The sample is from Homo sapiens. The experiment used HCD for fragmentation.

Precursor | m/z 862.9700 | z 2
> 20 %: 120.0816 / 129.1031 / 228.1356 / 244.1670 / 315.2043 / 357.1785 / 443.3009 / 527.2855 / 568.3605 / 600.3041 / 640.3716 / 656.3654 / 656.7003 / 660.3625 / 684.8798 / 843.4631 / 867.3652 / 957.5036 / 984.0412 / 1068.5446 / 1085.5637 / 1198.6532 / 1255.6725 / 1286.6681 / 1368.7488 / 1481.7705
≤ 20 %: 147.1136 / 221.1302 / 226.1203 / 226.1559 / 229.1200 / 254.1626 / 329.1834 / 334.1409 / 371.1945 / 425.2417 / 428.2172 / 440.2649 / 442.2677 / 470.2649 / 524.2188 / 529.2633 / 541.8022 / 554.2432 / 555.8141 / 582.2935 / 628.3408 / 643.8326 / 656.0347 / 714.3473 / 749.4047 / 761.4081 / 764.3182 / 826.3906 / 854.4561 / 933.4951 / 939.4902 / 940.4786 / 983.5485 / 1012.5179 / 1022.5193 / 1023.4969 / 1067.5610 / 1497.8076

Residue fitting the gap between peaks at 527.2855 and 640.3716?
A residue mass of 113.0841, that of leucine or isoleucine (L/I), matches the observed gap of 113.0861.

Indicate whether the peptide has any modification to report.
No, none.

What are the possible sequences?
#1 GAVELGIQNPSTDKAPK, 99%

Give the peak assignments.
y1 +K at 147.1136, y2 +P at 244.1670, y3 +A at 315.2043, y4 +K at 443.3009, y8 at 843.4631, y9 +N at 957.5036, y10 +Q at 1085.5637, y11 +I at 1198.6532, y12 +G at 1255.6725, y12 2+ at 628.3408, y13 +L at 1368.7488, y13 2+ at 684.8798, y14 +E at 1497.8076, y14 2+ at 749.4047, b3 +GAV at 228.1356, b4 +E at 357.1785, b5 +L at 470.2649, b6 +G at 527.2855, b7 +I at 640.3716, b15 at 1481.7705, y1-H2O at 129.1031, y2-H2O at 226.1559, y9-H2O at 939.4902, y9-NH3 at 940.4786, y10-H2O at 1067.5610, y10-NH3 at 1068.5446, a4 at 329.1834, a5 at 442.2677, parent-NH3 2+ at 854.4561, internal VE at 229.1200, internal PSTDK at 529.2633, internal PSTDKA at 600.3041

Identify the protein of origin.
Myosin light chain kinase 2, skeletal/cardiac muscle (MYLK2, Q9H1R3), residues 6 to 22.